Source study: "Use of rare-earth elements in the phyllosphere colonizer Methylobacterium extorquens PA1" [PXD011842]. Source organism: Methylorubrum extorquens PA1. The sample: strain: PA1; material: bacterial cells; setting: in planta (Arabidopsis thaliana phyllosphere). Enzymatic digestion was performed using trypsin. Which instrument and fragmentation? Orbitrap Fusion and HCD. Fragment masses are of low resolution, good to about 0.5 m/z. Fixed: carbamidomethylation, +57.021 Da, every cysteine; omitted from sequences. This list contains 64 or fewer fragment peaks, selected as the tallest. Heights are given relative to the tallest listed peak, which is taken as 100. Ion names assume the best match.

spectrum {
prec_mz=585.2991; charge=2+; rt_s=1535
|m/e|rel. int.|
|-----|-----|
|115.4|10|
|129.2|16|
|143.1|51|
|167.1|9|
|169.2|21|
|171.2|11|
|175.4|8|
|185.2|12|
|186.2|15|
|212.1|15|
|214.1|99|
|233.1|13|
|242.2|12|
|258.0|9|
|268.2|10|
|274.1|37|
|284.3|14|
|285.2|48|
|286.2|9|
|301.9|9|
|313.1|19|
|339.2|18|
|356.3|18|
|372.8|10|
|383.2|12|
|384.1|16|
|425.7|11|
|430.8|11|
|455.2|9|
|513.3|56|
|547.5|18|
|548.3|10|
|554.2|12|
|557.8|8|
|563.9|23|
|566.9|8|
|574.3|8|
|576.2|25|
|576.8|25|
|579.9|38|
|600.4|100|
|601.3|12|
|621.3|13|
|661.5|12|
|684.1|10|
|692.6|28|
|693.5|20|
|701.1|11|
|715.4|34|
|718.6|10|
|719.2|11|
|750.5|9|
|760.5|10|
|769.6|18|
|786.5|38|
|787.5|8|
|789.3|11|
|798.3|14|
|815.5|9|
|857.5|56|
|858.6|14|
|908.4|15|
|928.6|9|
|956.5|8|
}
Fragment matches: 143.1 [b2]; 186.2 [a3]; 214.1 [b3]; 274.1 [y2]; 285.2 [a4]; 313.1 [b4]; 356.3 [a5]; 384.1 [b5]; 455.2 [b6]; 600.4 [y5]; 601.3 [y5 isotope]; 715.4 [y6]; 786.5 [y7]; 787.5 [y7 isotope]; 857.5 [y8]; 858.6 [y8 isotope]; 956.5 [y9]
Matches:
* AAAVAADPNDVR (confidence 0.99)
Modified residues: none
Formula: C48H80N16O18
Theoretical neutral mass: 1168.5836 Da
Precursor mass error: -0.0 ppm
Bonds covered: 7 of 11
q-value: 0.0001
Species: Methylorubrum extorquens
Residues whose order the peaks leave open: P8-D10, V11-R12